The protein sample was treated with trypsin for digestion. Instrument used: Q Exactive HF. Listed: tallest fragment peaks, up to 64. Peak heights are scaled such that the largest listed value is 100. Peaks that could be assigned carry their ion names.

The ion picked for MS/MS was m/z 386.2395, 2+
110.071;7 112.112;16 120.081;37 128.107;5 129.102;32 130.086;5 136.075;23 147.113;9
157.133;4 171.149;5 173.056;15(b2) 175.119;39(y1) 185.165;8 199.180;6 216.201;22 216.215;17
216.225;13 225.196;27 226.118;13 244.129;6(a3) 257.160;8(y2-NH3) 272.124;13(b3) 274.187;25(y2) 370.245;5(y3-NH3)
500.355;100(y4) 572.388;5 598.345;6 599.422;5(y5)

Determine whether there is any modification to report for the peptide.
Modifications to report: none.

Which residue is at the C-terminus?
Arginine (R).

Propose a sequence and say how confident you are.
DGVLIVR, 90%